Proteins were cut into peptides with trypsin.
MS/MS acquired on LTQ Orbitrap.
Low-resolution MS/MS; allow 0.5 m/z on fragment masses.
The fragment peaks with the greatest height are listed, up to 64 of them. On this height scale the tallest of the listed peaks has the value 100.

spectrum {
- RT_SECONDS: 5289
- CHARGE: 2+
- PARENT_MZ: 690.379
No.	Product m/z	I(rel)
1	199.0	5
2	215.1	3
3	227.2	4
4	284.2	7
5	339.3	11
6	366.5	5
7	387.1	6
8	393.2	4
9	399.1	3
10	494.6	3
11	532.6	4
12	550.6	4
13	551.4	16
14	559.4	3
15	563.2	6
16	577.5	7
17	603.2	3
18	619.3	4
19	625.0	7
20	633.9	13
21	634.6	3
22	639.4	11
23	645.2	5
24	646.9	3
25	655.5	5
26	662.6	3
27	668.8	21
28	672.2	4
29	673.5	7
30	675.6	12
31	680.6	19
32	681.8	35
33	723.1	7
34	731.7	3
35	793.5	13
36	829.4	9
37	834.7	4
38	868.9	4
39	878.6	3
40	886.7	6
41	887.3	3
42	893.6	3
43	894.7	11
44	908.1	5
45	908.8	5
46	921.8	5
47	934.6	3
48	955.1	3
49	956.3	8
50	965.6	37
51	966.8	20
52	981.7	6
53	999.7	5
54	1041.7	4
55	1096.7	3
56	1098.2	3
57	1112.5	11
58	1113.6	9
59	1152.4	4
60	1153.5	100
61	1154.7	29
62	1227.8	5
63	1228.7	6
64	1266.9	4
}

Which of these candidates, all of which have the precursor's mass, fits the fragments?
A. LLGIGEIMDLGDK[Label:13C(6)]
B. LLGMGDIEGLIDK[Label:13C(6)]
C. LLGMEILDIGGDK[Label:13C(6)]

The answer is B. The b and y ion matches total 10 for A, 18 for B and 11 for C.

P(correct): 99%
Assigned peaks: 1153.5 y11+, 965.6 y9+, 681.8 prec-H2O++, 1154.7 y11+ M+1, 966.8 y9+ M+1, 680.6 y6+, 551.4 y5+, 633.9 y12++, 793.5 y7+, 1112.5 b11+, 829.4 b8+, 1113.6 b11+ M+1, 577.5 y11++, 284.2 b3+, 387.1 a4+, 981.7 b10-H2O+, 999.7 b10+, 1227.8 b12+, 1266.9 y12+, 227.2 b2+, 1096.7 y10+, 662.6 y6-H2O+